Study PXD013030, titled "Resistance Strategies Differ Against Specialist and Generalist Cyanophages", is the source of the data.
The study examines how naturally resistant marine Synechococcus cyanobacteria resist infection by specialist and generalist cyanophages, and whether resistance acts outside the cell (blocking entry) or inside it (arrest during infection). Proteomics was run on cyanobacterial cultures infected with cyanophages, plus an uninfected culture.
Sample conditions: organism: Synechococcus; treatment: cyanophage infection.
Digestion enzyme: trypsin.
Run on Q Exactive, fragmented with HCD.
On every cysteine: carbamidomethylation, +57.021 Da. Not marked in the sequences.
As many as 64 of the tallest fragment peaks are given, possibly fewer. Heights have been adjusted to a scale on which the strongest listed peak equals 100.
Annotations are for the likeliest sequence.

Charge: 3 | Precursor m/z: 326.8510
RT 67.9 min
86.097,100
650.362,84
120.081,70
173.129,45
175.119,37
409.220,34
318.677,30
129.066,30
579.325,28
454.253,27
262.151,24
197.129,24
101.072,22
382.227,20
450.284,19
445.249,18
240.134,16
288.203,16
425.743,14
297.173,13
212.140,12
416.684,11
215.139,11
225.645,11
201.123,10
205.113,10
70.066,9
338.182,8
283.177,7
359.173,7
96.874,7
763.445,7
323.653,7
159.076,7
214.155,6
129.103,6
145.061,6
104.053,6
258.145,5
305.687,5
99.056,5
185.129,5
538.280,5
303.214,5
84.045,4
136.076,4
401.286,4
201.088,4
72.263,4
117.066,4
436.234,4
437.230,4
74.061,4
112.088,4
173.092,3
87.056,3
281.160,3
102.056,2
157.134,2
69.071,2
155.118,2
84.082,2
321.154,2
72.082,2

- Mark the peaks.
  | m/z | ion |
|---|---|
| 175.119 | y1 +R |
| 303.214 | y2 +K |
| 450.284 | y3 +F |
| 225.645 | y3(2+) |
| 579.325 | y4 +E |
| 650.362 | y5 +A |
| 763.445 | y6 +I |
| 382.227 | y6(2+) |
| 425.743 | y7(2+) +S |
| 454.253 | y8(2+) +G |
| 129.066 | b2 +AG |
| 281.160 | y4-H2O(2+) |
| 445.249 | y8-H2O(2+) |
| 101.072 | a2 |
| 117.066 | internal GS-CO |
| 145.061 | internal GS |
| 157.134 | internal IA-CO |
| 173.092 | internal AE-CO |
| 173.129 | internal SI-CO |
| 185.129 | internal IA |
| 201.088 | internal AE |
| 201.123 | internal SI |
| 240.134 | internal GSI-H2O |
| 258.145 | internal GSI |
| 84.045 | immonium E-H2O |
| 84.082 | immonium K-NH3 |
| 86.097 | immonium L/I |
| 102.056 | immonium E |
| 112.088 | immonium R-NH3 |
| 120.081 | immonium F |

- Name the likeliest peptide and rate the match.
  AGSIAEFKR (99%)

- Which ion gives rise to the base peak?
  The signal at m/z 86.097 is annotated immonium L/I: the immonium ion of leucine or isoleucine.

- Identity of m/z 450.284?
  The ion y3 accounts for m/z 450.284: the last 3 residues (FKR), charge 1+.